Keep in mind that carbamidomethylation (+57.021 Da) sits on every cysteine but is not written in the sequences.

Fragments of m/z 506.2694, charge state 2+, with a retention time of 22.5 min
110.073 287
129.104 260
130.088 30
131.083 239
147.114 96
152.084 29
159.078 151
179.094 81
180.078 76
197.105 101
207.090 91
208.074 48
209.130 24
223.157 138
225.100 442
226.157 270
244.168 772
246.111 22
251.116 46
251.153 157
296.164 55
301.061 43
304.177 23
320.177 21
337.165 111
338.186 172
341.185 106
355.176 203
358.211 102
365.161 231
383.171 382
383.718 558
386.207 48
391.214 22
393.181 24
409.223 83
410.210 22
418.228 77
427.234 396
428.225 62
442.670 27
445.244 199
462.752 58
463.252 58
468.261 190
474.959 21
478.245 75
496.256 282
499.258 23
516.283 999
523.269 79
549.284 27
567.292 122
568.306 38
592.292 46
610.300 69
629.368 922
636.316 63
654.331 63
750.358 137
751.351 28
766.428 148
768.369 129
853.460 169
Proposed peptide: SASHIASNPK
How sure: 0.99
Modified residues: none; Formula: C42H70N14O15; Calculated monoisotopic mass: 1010.5145 Da; Precursor error: +9.6 ppm; Bond coverage: 9 of 9; From protein: ER membrane protein complex subunit 2 (EMC2, Q15006); Observed mass: 1010.524 Da; Stretches of unproven order: none
Fragment annotation:
110.073 287 immonium H
129.104 260 y1-H2O
130.088 30 y1-NH3
131.083 239 a2
147.114 96 y1
152.084 29 ?
159.078 151 b2
179.094 81 ?
180.078 76 ?
197.105 101 internal-SH-CO
207.090 91 internal-SH-H2O
208.074 48 ?
209.130 24 ?
223.157 138 internal-HI-CO
225.100 442 internal-SH
226.157 270 y2-H2O
244.168 772 y2
246.111 22 b3
251.116 46 ?
251.153 157 internal-HI
296.164 55 ?
301.061 43 ?
304.177 23 ?
320.177 21 internal-SHI-H2O
337.165 111 ?
338.186 172 internal-SHI
341.185 106 y3-NH3
355.176 203 a4
358.211 102 y3
365.161 231 b4-H2O
383.171 382 b4
383.718 558 y7++
386.207 48 internal-IASN
391.214 22 ?
393.181 24 ?
409.223 83 internal-ASHI
410.210 22 ?
418.228 77 y8-H2O++
427.234 396 y8++
428.225 62 ?
442.670 27 ?
445.244 199 y4
462.752 58 y9++
463.252 58 y9++ M+1
468.261 190 a5
474.959 21 ?
478.245 75 b5-H2O
496.256 282 b5
499.258 23 y5-NH3
516.283 999 y5
523.269 79 ?
549.284 27 b6-H2O
567.292 122 b6
568.306 38 ?
592.292 46 ?
610.300 69 ?
629.368 922 y6
636.316 63 b7-H2O
654.331 63 b7
750.358 137 b8-H2O
751.351 28 b8-NH3
766.428 148 y7
768.369 129 b8
853.460 169 y8

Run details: The sample derives from Homo sapiens. Peptides were fragmented with HCD.